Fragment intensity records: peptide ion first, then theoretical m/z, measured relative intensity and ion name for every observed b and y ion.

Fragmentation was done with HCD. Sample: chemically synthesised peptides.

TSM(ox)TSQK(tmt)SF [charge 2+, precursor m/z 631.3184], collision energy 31
picco 189.087: 70 (b2),
picco 253.118: 70 (y2),
picco 336.122: 140 (b3),
picco 537.279: 80 (y7++),
picco 610.376: 540 (y3),
picco 738.435: 500 (y4),
picco 825.467: 800 (y5),
picco 926.514: 1000 (y6),
picco 1073.550: 130 (y7)

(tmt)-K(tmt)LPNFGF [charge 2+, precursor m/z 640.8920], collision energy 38
picco 166.086: 60 (y1),
picco 223.108: 70 (y2),
picco 370.176: 40 (y3),
picco 456.308: 1000 (b4++),
picco 484.219: 20 (y4),
picco 529.842: 400 (b5++),
picco 558.352: 380 (b6++),
picco 581.272: 140 (y5),
picco 587.428: 390 (b1),
picco 694.356: 80 (y6),
picco 700.512: 210 (b2),
picco 911.608: 110 (b4)

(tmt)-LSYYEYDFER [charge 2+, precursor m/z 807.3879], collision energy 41
picco 175.119: 770 (y1),
picco 304.162: 90 (y2),
picco 343.254: 350 (b1),
picco 430.286: 340 (b2),
picco 451.230: 1000 (y3),
picco 566.257: 60 (y4),
picco 593.350: 360 (b3),
picco 729.320: 180 (y5),
picco 756.413: 310 (b4),
picco 858.363: 30 (y6),
picco 885.456: 400 (b5),
picco 1021.426: 70 (y7),
picco 1048.519: 60 (b6),
picco 1163.546: 250 (b7),
picco 1184.490: 70 (y8),
picco 1271.521: 160 (y9),
picco 1439.657: 20 (b9)

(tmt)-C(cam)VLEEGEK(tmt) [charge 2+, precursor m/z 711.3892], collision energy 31
picco 376.276: 660 (y1),
picco 390.201: 1000 (b1),
picco 489.269: 740 (b2),
picco 505.318: 100 (y2),
picco 562.340: 810 (y3),
picco 602.353: 580 (b3),
picco 691.382: 690 (y4),
picco 731.396: 700 (b4),
picco 820.425: 640 (y5),
picco 860.439: 680 (b5),
picco 917.460: 140 (b6),
picco 933.509: 800 (y6),
picco 1032.578: 590 (y7),
picco 1046.503: 460 (b7)

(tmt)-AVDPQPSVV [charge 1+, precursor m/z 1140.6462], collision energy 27
picco 301.207: 50 (b1),
picco 400.276: 80 (b2),
picco 401.239: 110 (y4),
picco 515.303: 1000 (b3),
picco 612.355: 30 (b4),
picco 626.351: 120 (y6),
picco 740.414: 430 (b5),
picco 741.378: 30 (y7),
picco 837.467: 10 (b6),
picco 924.499: 40 (b7),
picco 1023.567: 140 (b8)

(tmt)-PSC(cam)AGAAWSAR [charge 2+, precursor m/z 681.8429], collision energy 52
picco 175.119: 1000 (y1),
picco 246.156: 180 (y2),
picco 327.223: 20 (b1),
picco 333.188: 130 (y3),
picco 414.255: 200 (b2),
picco 519.267: 50 (y4),
picco 574.286: 300 (b3),
picco 590.305: 50 (y5),
picco 645.323: 200 (b4),
picco 702.344: 590 (b5),
picco 718.363: 40 (y7),
picco 773.381: 350 (b6),
picco 789.400: 20 (y8),
picco 844.418: 90 (b7)

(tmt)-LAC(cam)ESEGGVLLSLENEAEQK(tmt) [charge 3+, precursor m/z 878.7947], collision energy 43
picco 343.254: 200 (b1),
picco 376.276: 630 (y1),
picco 414.291: 200 (b2),
picco 504.334: 340 (y2),
picco 574.322: 190 (b3),
picco 633.377: 220 (y3),
picco 703.365: 410 (b4),
picco 704.414: 270 (y4),
picco 790.397: 170 (b5),
picco 833.457: 80 (y5),
picco 919.439: 200 (b6),
picco 947.500: 140 (y6),
picco 976.461: 230 (b7),
picco 1033.482: 1000 (b8),
picco 1076.542: 80 (y7),
picco 1132.551: 440 (b9),
picco 1245.635: 160 (b10)

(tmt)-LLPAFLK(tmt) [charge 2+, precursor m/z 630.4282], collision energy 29
picco 343.254: 380 (b1),
picco 376.276: 100 (y1),
picco 402.763: 20 (y5++),
picco 456.338: 900 (b2),
picco 459.305: 60 (y6++),
picco 489.360: 60 (y2),
picco 553.391: 10 (b3),
picco 624.428: 50 (b4),
picco 636.428: 70 (y3),
picco 707.465: 30 (y4),
picco 771.497: 40 (b5),
picco 804.518: 1000 (y5),
picco 884.581: 50 (b6),
picco 917.602: 240 (y6)

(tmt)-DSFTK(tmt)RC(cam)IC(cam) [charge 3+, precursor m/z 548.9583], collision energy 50
picco 179.048: 750 (y1),
picco 292.133: 120 (y2),
picco 345.197: 1000 (b1),
picco 432.229: 910 (b2),
picco 452.163: 30 (y3),
picco 519.305: 240 (b5++),
picco 579.298: 400 (b3),
picco 608.264: 50 (y4),
picco 650.839: 50 (y8++),
picco 680.345: 160 (b4)

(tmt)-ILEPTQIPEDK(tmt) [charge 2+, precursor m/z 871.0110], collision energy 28
picco 343.254: 550 (b1),
picco 376.276: 690 (y1),
picco 456.338: 360 (b2),
picco 491.303: 140 (y2),
picco 578.824: 30 (y8++),
picco 585.381: 1000 (b3),
picco 620.345: 10 (y3),
picco 682.434: 20 (b4),
picco 717.398: 860 (y4),
picco 783.481: 40 (b5),
picco 830.482: 110 (y5),
picco 911.540: 170 (b6),
picco 958.541: 30 (y6),
picco 1024.624: 210 (b7),
picco 1059.588: 20 (y7),
picco 1156.641: 330 (y8),
picco 1250.719: 20 (b9),
picco 1285.684: 50 (y9),
picco 1365.746: 60 (b10),
picco 1398.768: 70 (y10)

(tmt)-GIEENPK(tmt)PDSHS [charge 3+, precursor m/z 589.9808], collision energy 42
picco 223.088: 10 (y4++),
picco 243.109: 610 (y2),
picco 287.192: 360 (b1),
picco 330.141: 360 (y3),
picco 400.276: 620 (b2),
picco 445.168: 80 (y4),
picco 498.769: 40 (y7++),
picco 529.318: 840 (b3),
picco 542.221: 360 (y5),
picco 613.861: 1000 (b7++),
picco 658.361: 790 (b4),
picco 719.901: 630 (b9++),
picco 763.417: 80 (b10++),
picco 772.404: 780 (b5),
picco 869.457: 80 (b6),
picco 899.478: 30 (y6),
picco 996.531: 50 (y7)